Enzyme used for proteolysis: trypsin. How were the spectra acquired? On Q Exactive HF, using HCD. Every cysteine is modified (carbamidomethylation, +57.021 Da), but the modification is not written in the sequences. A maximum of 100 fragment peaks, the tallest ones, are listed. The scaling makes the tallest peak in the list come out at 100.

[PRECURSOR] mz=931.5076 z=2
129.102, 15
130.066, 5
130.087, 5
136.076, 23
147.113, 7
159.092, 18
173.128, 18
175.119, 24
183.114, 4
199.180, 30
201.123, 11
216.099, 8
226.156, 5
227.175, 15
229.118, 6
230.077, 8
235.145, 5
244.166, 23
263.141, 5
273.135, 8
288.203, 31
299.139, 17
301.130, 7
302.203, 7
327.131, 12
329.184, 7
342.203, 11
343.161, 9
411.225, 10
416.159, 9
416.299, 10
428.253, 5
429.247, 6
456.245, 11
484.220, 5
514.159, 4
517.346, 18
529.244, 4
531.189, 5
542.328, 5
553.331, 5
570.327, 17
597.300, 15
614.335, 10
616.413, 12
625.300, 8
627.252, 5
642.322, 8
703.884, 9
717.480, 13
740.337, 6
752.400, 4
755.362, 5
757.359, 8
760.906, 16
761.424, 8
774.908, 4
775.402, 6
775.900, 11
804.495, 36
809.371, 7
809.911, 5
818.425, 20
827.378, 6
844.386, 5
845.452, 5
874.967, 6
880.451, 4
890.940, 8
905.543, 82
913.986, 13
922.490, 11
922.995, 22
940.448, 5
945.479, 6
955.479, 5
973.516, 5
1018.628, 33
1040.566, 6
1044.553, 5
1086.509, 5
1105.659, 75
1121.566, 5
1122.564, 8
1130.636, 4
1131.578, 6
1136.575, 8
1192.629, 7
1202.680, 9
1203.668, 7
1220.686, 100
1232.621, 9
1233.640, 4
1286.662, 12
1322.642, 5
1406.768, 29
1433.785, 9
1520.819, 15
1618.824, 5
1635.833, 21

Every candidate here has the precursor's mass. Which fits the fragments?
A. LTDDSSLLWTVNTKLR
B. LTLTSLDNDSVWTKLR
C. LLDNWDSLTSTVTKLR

Answer: C
Matched b and y ions: 5 for A, 6 for B and 24 for C.

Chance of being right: 0.99
Explained peaks:
y1	175.119
y2	288.203
y3	416.299
y4	517.346
y5	616.413
y7	804.495
y8	905.543
y9	1018.628
y10	1105.659
y10++	553.331
y11	1220.686
y12	1406.768
y12++	703.884
y13	1520.819
y13++	760.906
y14	1635.833
y14++	818.425
y15++	874.967
b2	227.175
b3	342.203
b4	456.245
b5	642.322
b6	757.359
b7	844.386
y11-H2O	1202.680
y11-NH3	1203.668
y13-NH3++	752.400
y14-NH3	1618.824
y14-NH3++	809.911
b5-NH3	625.300
b8-NH3	940.448
a2	199.180
a4	428.253
a5	614.335
p-H2O++	922.490
p-NH3++	922.995
int. SL-CO	173.128
int. SL-H2O	183.114
int. SL	201.123
int. LD	229.118
int. DN	230.077
int. NW-CO	273.135
int. NW	301.130
int. LDN	343.161
int. DNW	416.159
int. LDNW	529.244
Imm-W	159.092